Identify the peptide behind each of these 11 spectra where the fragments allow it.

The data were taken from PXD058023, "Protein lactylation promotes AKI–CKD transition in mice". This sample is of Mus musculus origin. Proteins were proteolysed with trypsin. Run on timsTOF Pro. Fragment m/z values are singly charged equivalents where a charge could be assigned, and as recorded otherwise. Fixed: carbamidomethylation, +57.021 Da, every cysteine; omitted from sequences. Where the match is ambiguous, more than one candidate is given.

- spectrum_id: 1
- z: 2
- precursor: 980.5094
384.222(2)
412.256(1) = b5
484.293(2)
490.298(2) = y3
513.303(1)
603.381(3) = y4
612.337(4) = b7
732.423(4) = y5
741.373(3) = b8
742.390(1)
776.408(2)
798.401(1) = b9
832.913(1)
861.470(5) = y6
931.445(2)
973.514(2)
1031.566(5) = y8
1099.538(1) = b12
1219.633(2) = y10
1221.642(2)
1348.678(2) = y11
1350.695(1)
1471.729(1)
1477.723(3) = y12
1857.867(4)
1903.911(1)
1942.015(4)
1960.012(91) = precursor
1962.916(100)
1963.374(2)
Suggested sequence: VAGALAEEGMGLEEITK(+86.04)R - 0.40; something unlisted - 0.60

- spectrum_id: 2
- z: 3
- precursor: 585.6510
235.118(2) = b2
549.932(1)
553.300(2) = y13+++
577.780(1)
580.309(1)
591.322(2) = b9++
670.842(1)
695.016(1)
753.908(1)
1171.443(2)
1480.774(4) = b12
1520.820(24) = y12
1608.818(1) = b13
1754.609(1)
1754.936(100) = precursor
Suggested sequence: PHPHFLTHK(+86.04)LADQK - 0.40; something unlisted - 0.60

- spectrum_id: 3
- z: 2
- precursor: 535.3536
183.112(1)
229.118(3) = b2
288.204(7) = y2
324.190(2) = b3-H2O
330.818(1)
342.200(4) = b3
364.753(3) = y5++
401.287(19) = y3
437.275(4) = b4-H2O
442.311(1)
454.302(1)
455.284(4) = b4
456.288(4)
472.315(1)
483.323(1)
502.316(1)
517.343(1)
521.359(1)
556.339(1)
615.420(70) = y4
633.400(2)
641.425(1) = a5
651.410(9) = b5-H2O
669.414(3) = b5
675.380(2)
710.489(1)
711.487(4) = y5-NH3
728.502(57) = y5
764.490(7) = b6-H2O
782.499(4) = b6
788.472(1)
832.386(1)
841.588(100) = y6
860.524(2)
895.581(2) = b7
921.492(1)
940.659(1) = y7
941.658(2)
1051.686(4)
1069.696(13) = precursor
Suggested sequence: EVLLK(+86.04)ILR - 0.90
Explained intensity: 91% | Residues the ladder does not order: none

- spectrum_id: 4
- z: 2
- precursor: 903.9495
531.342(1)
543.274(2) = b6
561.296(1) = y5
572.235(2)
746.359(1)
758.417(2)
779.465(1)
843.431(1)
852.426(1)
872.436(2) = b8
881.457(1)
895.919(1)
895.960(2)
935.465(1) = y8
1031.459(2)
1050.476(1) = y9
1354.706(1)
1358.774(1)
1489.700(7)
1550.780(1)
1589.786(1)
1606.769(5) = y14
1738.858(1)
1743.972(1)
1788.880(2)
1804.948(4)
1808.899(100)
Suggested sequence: SLGVGEK(+86.04)DWTSSVEAR - 0.40; something unlisted - 0.60

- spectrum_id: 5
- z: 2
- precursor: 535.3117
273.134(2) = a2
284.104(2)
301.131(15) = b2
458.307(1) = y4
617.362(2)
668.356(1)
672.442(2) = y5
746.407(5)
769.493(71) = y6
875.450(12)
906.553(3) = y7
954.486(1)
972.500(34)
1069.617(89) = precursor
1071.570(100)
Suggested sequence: YHPK(+86.04)IIGR - 0.90
Explained intensity: 54% | Organism: Mus musculus | Residues the ladder does not order: I5-R8

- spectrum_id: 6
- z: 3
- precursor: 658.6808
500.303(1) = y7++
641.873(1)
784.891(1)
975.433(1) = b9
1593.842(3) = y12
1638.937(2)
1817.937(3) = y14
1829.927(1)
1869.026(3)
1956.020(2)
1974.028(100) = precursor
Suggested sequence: GVSHGQFFDQHLK(+86.04)FIK - 0.30; GVSHGQFFDQHLKFIK(+86.04) - 0.05; something unlisted - 0.65
Too few site-determining ions to place the modification firmly.

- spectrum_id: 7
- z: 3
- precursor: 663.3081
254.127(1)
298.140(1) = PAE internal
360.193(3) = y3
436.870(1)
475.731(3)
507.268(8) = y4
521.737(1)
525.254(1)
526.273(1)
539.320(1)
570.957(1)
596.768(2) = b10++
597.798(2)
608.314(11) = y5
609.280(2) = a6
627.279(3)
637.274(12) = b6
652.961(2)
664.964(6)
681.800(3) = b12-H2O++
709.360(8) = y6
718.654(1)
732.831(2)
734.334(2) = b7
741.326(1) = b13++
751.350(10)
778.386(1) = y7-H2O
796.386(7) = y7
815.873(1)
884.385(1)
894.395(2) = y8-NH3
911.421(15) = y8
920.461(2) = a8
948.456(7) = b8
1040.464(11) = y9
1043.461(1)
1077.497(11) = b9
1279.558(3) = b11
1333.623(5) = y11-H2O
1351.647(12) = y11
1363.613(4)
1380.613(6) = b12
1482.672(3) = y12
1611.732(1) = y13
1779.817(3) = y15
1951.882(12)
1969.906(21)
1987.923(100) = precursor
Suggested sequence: AHPAEMPK(+86.04)EDSTTFANR - 0.90
Explained intensity: 76% | Organism: Mus musculus | Residues the ladder does not order: A1-H2, P3-A4, A15-R17

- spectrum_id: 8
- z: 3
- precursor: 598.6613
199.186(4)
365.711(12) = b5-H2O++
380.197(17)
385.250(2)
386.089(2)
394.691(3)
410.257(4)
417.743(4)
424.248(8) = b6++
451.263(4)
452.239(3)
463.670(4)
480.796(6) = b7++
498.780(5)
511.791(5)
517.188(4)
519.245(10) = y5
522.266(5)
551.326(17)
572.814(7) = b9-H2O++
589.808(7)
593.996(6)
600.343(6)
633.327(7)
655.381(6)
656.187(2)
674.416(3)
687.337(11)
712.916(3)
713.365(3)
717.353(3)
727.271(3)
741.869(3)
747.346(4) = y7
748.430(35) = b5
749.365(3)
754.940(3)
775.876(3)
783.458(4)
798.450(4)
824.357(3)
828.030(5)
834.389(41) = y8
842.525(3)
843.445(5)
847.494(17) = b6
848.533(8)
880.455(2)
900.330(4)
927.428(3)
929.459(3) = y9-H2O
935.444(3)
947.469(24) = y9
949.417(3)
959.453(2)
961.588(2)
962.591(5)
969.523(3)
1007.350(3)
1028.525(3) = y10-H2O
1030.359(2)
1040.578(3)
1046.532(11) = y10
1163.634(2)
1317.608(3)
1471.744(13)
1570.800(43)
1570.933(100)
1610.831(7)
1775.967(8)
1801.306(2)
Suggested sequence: RYTLK(+86.04)VLSDLGEGEK - 0.35; something unlisted - 0.65

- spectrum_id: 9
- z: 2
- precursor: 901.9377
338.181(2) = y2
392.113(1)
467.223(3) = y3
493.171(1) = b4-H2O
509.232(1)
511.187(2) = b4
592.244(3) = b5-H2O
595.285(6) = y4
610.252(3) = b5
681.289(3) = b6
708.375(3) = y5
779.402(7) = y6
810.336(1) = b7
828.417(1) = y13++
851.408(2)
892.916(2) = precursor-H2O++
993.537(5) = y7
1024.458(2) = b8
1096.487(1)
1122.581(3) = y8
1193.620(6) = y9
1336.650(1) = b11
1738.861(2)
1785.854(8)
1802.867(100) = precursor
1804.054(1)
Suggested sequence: FM(+15.99)DTVAEK(+86.04)ALQEYR - 0.90
Explained intensity: 91% | Organism: Mus musculus | Residues the ladder does not order: M2-T4, Y13-R14

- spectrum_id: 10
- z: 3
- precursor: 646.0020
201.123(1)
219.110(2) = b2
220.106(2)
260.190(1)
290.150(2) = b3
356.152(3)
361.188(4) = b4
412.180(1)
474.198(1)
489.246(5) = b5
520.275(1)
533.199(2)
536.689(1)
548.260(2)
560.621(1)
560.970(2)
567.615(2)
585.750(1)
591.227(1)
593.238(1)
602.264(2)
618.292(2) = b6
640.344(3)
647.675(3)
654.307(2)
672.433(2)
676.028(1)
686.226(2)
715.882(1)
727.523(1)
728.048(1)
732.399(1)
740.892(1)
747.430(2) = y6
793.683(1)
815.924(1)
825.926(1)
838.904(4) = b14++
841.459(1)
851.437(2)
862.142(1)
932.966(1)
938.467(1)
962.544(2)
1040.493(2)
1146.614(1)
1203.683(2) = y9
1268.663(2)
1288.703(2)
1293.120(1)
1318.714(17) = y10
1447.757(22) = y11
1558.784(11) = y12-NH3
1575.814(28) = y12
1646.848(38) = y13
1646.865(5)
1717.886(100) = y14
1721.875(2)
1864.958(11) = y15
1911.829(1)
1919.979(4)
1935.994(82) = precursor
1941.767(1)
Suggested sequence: AFAAQEDLEK(+86.04)TKEELK - 0.80; AFAAQEDLEKTK(+86.04)EELK - 0.10; something unlisted - 0.10
Too few site-determining ions to place the modification firmly.
Organism: Mus musculus

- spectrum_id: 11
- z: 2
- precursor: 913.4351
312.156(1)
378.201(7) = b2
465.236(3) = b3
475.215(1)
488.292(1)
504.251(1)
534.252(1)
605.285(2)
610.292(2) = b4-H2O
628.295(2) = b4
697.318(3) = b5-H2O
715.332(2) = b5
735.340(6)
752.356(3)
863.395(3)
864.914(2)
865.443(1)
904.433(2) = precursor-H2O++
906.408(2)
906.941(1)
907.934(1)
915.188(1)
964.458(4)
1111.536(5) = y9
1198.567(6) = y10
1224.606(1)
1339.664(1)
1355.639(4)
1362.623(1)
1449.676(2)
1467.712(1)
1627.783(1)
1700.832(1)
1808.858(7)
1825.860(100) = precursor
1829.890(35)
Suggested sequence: YK(+86.04)SYSPYDM(+15.99)LESIK - 0.40; something unlisted - 0.60